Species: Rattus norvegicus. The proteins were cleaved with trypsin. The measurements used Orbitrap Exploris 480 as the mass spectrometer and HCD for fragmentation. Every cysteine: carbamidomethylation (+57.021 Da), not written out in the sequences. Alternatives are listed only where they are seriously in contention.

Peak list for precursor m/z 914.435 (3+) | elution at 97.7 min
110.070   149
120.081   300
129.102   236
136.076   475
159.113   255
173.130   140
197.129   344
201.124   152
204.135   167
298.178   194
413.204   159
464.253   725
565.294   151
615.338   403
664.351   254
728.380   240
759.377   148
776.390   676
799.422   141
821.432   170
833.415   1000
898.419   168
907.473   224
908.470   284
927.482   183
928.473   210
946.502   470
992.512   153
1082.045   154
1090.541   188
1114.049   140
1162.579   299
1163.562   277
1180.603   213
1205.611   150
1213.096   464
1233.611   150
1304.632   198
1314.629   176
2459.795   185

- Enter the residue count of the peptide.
  Residues: 26.

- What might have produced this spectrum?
  VTN(+0.98)GELLAQYM(+15.99)AEAASELGPNTPYGK
Assignment confidence: 90%
Lower-ranked matches: none close

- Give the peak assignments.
  y1-18 129.102, Y immonium 136.076, a2 173.130, b2 201.124, y2 204.135, y4 464.253, y5 565.294, b7 728.380, y7-17 759.377, y7 776.390, b8 799.422, y8 833.415, b9 927.482, y9-18 928.473, y9 946.502, b10 1090.541, y11 1162.579, y12 1233.611, y13 1304.632

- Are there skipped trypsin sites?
  The peptide contains none.

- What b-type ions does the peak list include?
  b2, b7, b8, b9 and b10.

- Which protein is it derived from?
  Endophilin-B2 (Sh3glb2, Q5PPJ9), residues 88 to 113.

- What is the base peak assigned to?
  m/z 833.415 is identified as y8, representing the last 8 residues (GPNTPYGK), charge 1+.